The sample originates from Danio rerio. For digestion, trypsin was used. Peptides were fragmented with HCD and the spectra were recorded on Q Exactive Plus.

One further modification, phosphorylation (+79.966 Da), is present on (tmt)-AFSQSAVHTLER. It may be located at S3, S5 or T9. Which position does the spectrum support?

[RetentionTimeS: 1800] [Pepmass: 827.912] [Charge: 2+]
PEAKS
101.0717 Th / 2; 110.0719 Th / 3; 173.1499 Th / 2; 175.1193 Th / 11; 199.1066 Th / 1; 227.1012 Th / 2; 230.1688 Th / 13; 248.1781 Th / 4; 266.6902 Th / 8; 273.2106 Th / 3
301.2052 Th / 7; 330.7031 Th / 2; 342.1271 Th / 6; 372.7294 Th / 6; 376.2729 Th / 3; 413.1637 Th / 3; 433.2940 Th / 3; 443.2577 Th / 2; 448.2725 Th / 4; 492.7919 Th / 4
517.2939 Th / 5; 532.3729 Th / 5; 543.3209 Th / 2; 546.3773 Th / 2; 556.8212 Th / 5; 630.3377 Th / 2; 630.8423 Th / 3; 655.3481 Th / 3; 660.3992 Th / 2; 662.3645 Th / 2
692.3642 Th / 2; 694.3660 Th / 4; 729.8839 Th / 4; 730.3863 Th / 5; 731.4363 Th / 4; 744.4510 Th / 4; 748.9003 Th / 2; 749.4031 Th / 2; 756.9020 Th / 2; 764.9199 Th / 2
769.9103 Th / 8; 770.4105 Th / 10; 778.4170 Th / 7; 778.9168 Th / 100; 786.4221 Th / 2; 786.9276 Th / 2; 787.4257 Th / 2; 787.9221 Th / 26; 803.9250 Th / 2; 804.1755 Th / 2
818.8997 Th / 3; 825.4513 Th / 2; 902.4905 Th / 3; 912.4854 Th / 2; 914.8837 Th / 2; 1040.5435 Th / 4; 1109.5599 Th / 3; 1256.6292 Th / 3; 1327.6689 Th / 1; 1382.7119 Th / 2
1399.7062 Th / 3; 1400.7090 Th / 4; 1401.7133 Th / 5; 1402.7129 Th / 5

Evidence: y8 at 912.4854 and y9 at 1040.5435. Fits S3. Does not fit S5. Compatible with y5 at 655.3481, y7 at 825.4513 and y8 at 912.4854: S3. Not compatible: T9. Site assignment: S3 ((tmt)-AFS(ph)QSAVHTLER).

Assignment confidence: 99%
Interpreted peaks: [(101.0717, "Imm-Q"), (110.0719, "Imm-H"), (175.1193, "y1"), (230.1688, "intact tag"), (273.2106, "a1"), (301.2052, "b1"), (448.2725, "b2"), (517.2939, "b3-H3PO4"), (655.3481, "y5"), (778.9168, "precursor-H3PO4 2+"), (818.8997, "precursor-H2O 2+"), (825.4513, "y7"), (902.4905, "b7-H3PO4"), (912.4854, "y8"), (1040.5435, "y9"), (1109.5599, "y10-H3PO4"), (1256.6292, "y11-H3PO4"), (1382.7119, "b11-H3PO4")]